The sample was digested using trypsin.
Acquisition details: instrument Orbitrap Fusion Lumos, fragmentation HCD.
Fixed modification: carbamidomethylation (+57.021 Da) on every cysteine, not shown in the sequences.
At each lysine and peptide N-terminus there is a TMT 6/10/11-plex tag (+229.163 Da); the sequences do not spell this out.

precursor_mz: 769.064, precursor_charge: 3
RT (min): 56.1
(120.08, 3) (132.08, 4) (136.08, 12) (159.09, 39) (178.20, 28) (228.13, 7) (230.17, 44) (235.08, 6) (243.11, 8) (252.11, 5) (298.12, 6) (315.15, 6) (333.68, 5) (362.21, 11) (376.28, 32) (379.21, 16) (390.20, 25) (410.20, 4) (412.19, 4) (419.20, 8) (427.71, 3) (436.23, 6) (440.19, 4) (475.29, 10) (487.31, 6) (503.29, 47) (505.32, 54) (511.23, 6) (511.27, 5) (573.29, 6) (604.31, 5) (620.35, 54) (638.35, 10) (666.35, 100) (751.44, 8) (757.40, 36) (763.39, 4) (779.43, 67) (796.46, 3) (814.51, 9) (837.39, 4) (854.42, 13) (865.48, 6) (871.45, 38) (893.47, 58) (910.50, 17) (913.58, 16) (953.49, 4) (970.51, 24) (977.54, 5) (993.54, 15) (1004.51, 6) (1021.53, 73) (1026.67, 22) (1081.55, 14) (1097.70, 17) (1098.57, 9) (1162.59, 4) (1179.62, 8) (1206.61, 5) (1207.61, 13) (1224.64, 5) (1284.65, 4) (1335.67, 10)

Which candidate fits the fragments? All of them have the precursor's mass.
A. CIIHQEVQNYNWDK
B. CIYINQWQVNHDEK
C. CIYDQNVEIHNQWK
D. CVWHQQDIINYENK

Answer: B, CIYINQWQVNHDEK. Matched ions (b and y): 3 for A, 18 for B, 4 for C and 2 for D.

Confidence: 99%
Fragment annotation:
  136.08 imm(Y)
  159.09 imm(W)
  228.13 internal IN
  230.17 whole tag
  243.11 internal NQ
  252.11 internal NH
  315.15 internal QW
  362.21 a(1)
  376.28 y(1)
  379.21 y(4)^2
  390.20 b(1)
  427.71 y(5)-17^2
  436.23 y(5)^2
  475.29 a(2)
  487.31 y(2)-18
  503.29 b(2)
  505.32 y(2)
  620.35 y(3)
  638.35 a(3)
  666.35 b(3)
  751.44 a(4)
  757.40 y(4)
  763.39 precursor-17^3
  779.43 b(4)
  854.42 y(5)-17
  865.48 a(5)
  871.45 y(5)
  893.47 b(5)
  953.49 y(6)-17
  970.51 y(6)
  993.54 a(6)
  1004.51 b(6)-17
  1021.53 b(6)
  1081.55 y(7)-17
  1098.57 y(7)
  1179.62 a(7)
  1207.61 b(7)
  1284.65 y(8)
  1335.67 b(8)